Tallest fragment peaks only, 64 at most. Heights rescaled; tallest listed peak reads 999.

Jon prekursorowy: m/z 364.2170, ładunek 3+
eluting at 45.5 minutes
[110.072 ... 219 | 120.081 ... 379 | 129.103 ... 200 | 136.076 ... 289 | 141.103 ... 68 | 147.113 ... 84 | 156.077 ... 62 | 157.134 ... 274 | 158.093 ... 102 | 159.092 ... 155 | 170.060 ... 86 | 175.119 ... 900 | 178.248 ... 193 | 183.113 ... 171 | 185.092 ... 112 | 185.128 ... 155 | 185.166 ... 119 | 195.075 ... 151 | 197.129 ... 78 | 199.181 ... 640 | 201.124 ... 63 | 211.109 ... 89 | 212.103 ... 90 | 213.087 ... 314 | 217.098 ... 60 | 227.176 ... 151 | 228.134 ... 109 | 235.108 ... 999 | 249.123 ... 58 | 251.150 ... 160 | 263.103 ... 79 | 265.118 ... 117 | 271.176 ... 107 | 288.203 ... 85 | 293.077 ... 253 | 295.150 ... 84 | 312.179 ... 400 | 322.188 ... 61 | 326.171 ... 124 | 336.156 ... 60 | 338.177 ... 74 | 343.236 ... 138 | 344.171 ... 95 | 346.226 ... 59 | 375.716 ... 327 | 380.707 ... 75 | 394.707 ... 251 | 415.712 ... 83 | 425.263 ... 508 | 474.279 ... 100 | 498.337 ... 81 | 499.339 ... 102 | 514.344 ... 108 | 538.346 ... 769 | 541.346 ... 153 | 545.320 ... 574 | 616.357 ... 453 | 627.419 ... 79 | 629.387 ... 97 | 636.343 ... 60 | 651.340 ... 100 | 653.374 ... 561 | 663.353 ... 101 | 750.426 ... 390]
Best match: LLNPDILHR (confidence 99%)
Chemical formula: C49H83N15O13 | Calculated monoisotopic mass: 1089.6295 Da | Matched intensity: 40% | Observed mass: 1089.629 Da | Stretches of unproven order: none
Assignments:
y1	175.119
y4	538.346
a2	199.181
y5	653.374
y3	425.263
y2	312.179
y6	750.426
y6++	375.716
imm H	110.072
b2	227.176
int. PDI	326.171
y1-NH3	158.093
y2-NH3	295.150
y5-NH3	636.343

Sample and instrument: The sample originates from Moorella thermoacetica ATCC 39073. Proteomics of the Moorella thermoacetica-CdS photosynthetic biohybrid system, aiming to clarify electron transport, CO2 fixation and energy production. Proteolysis was carried out with trypsin. Setup: Orbitrap Fusion Lumos, HCD.